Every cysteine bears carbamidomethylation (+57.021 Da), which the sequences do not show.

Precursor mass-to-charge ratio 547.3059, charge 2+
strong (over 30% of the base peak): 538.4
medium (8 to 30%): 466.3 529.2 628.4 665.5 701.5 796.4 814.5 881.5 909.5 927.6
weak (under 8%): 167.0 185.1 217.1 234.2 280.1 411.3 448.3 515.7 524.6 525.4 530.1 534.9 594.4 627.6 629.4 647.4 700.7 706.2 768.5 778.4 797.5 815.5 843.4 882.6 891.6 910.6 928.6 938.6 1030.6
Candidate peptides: {"R[+10.0083]IGEGAAMLR[+10.0083]": "high"}
Mods: a heavy SILAC label on R1 and a heavy SILAC label on R10 | Formula: C32[13C]12H80N8[15N]8O13S | Cleavages seen: 7 of 9 | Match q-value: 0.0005 | Taxon: Staphylococcus aureus | Order taken from the database: G3-E4, G5-A6
Peak identities: 185.1 (y1), 628.4 (y6), 814.5 (y8), 927.6 (y9), 466.3 (b4), 594.4 (b6), 665.5 (b7), 796.4 (b8), 909.5 (b9), 411.3 (y3-H2O), 448.3 (b4-H2O), 647.4 (b7-H2O), 778.4 (b8-H2O), 891.6 (b9-H2O), 768.5 (a8), 881.5 (a9), 538.4 (precursor-H2O++), 629.4 (y6 M+1), 815.5 (y8 M+1), 928.6 (y9 M+1)

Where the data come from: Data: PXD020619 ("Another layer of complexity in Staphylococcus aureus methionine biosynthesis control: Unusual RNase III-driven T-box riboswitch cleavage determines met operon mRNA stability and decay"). Sample organism: Staphylococcus aureus subsp. aureus str. Newman. The sample: strain: Newman; material: cells; medium: chemically defined medium without methionine; treatment: methionine addition after methionine deprivation; dose: 10 mM methionine. Proteins were digested with trypsin. Expect fragment mass errors of up to 0.5 m/z.